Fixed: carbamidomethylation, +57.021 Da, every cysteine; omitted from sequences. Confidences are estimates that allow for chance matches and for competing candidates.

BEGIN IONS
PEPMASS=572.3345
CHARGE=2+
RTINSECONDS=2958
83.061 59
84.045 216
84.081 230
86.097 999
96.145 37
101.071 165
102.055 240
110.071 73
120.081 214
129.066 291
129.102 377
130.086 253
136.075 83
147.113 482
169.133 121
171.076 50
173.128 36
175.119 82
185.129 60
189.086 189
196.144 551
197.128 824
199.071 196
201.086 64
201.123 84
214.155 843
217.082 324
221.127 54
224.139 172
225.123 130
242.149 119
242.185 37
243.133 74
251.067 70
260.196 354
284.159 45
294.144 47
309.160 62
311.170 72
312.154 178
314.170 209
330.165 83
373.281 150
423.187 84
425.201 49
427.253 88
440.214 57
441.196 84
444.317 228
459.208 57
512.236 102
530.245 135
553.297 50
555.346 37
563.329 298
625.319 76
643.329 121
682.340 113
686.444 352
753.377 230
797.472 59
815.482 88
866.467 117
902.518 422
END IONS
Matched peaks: 147.113 [y1]; 260.196 [y2]; 373.281 [y3]; 444.317 [y4]; 686.444 [y6]; 815.482 [y7]; 902.518 [y8]; 242.149 [b2]; 129.102 [y1-H2O]; 130.086 [y1-NH3]; 242.185 [y2-H2O]; 555.346 [y5-H2O]; 797.472 [y7-H2O]; 224.139 [b2-H2O]; 225.123 [b2-NH3]; 311.170 [b3-H2O]; 312.154 [b3-NH3]; 440.214 [b4-H2O]; 441.196 [b4-NH3]; 553.297 [b5-H2O]; 682.340 [b6-H2O]; 753.377 [b7-H2O]; 866.467 [b8-H2O]; 101.071 [a1]; 214.155 [a2]; 563.329 [parent-H2O 2+]; 173.128 [IS-CO internal]; 185.129 [AL internal]; 189.086 [SE-CO internal]; 199.071 [SE-H2O internal]; 201.086 [EA internal]; 201.123 [IS internal]; 217.082 [SE internal]; 243.133 [EL internal]; 314.170 [LEA internal]; 330.165 [ISE internal]; 427.253 [LEAL internal]; 459.208 [SELE internal]; 84.045 [E-H2O immonium]; 84.081 [K-NH3 immonium]; 86.097 [L/I immonium]; 102.055 [E immonium]
Call: QISELEALLK 99%
Calculated mass: 1142.6547 Da
Matched intensity: 73%
Precursor neutral mass: 1142.654 Da
Order taken from the database: Q1-I2, L5-E6

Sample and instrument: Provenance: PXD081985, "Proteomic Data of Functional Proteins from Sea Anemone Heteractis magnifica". Proteins of the sea anemone Heteractis magnifica tentacle and column were profiled by integrating transcriptome and shotgun proteomics to catalogue venom and functional protein families. This deposit holds tissue proteome runs; the tissues were compared descriptively. Tissue lysed in urea buffer with protease inhibitors, 10 kDa ultrafiltration, TCEP reduction, iodoacetamide alkylation, acetone precipitation, trypsin digestion, C18 desalting; Easy-nanoLC 1200 with Q Exactive Plus, positive mode, HCD data-dependent acquisition. Sample details: organism: Heteractis magnifica; material: tentacle tissue. Proteins were proteolysed with trypsin. The fragmentation method was HCD.